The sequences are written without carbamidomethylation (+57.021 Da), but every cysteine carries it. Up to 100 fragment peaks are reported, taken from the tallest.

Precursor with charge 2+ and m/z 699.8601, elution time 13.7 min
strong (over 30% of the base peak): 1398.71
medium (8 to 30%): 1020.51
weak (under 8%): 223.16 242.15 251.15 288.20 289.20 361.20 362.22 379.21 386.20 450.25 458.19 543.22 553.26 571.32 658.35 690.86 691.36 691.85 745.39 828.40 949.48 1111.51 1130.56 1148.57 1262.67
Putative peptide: HLQAGFSSPADLR
Match confidence: almost certain
PTMs: none
Mass error: +0.3 ppm
Intensity explained: 93%
Bonds covered: 7 of 12
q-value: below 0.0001
Protein's organism: Akkermansia muciniphila
Observed mass: 1397.706 Da
Peak labels: 223.16: a2, 251.15: b2, 288.20: y2, 361.20: b3-H2O, 379.21: b3, 386.20: y3-NH3, 450.25: b4, 571.32: y5, 658.35: y6, 690.86: p-H2O(2+), 691.36: p-NH3(2+), 745.39: y7, 828.40: b8, 949.48: y9, 1020.51: y10, 1111.51: b11, 1130.56: y11-H2O, 1148.57: y11, 1398.71: p

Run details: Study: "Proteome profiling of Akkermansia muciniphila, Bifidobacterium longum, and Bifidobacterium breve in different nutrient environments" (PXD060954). In terms of species, the sample is from Akkermansia muciniphila ATCC BAA-835. Proteins were digested with trypsin. Run on timsTOF Pro.